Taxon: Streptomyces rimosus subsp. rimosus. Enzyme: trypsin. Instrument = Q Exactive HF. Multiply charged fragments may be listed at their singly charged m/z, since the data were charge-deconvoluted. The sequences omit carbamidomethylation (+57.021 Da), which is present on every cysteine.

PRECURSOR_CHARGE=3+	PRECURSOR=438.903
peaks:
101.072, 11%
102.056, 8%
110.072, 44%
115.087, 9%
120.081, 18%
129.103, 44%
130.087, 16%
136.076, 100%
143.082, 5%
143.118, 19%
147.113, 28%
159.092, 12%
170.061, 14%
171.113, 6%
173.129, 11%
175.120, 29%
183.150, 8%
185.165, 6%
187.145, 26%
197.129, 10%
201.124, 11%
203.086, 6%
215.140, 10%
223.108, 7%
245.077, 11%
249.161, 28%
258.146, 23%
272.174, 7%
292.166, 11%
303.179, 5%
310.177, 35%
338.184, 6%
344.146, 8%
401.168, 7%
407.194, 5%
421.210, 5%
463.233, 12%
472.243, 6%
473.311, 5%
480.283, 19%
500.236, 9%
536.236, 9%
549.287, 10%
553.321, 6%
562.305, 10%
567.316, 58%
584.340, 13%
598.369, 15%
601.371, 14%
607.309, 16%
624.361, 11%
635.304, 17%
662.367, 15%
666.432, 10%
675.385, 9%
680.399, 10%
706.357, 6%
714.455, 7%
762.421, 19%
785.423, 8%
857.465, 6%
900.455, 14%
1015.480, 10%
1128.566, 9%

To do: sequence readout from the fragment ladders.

The precursor at m/z 438.903 with charge 3+ has a neutral mass of 1313.687 Da.

The y series is read from the C-terminus and starts from water plus a proton (19.018):
y1 147.113: +128.095 = K
y2 310.177: +163.064 = Y
y4 480.283: +170.106 = possibly A + V, or G + L/I (order not shown)
y5 567.316: +87.033 = S
y6 680.399: +113.083 = L/I
Remainder from the last y ion to MH+: 634.30 = an unread stretch

b series from the N-terminal end, starting value H+ (1.007):
b2 292.166: +291.159 = possibly K + Y (order not shown)
b3 407.194: +115.028 = D
b4 536.236: +129.042 = E
b5 635.304: +99.068 = V

Sequence with mass gaps: [291.159 Da]DEVLS[170.106 Da]YK. Leu and Ile weigh the same, so both are written L.

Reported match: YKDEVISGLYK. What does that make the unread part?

291.159 Da is YK, whose residues add up to 291.158.
170.106 Da is GL, whose residues add up to 170.106.
Peptide mass: 1313.687 Da (calculated).

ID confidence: 0.99
Assignments: imm(Y) = 136.076, y5+ = 567.316, y1-H2O+ = 129.103, y2+ = 310.177, y1+ = 147.113, int(ISG) = 258.146, y4+ = 480.283, b5+ = 635.304, a5+ = 607.309, y1-NH3+ = 130.087, b2+ = 292.166, y6+ = 680.399, b4+ = 536.236, int(DEV) = 344.146, imm(E) = 102.056, int(KDEV) = 472.243, int(SGLY) = 421.210, b3+ = 407.194